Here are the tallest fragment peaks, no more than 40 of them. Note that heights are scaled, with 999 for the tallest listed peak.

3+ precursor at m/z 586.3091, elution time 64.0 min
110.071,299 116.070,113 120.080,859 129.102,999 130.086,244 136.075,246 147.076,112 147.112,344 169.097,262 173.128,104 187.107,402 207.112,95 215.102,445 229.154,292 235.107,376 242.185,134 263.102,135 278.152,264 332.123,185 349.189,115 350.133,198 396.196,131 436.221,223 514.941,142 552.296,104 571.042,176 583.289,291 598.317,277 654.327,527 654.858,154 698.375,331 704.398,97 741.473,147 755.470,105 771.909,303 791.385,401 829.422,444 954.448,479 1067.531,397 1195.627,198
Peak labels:
ion	m/z
y1	147.112
y2	278.152
y3	349.189
y4	436.221
y5	583.289
y6	654.327
y7	791.385
y7(2+)	396.196
y8	954.448
y9	1067.531
y10	1195.627
y10(2+)	598.317
y11(2+)	654.858
y12(2+)	698.375
y13(2+)	771.909
y13(3+)	514.941
y14(2+)	829.422
b2	215.102
b9(2+)	552.296
y1-18	129.102
y1-17	130.086
a2	187.107
internal FS-28	207.112
internal FS	235.107
internal LK	242.185
internal DF	263.102
internal DFS-18	332.123
internal DFS	350.133
H immonium	110.071
F immonium	120.080
Y immonium	136.075
Peptide call: VDFSLKLYHAFSAMK (0.99)
Molecular formula: C83H125N19O21S | Monoisotopic mass: 1755.9018 Da | Precursor mass error: +2.1 ppm | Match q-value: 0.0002 | Source protein: Plasma protease C1 inhibitor (SERPING1, P05155) | Protein positions: 147-161 | Protein's organism: Homo sapiens

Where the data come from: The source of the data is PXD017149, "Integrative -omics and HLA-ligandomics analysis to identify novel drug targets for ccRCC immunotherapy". Organism: Homo sapiens. A protease was not used on the sample before the peptides were measured. Fragmentation by HCD; spectra measured on LTQ Orbitrap.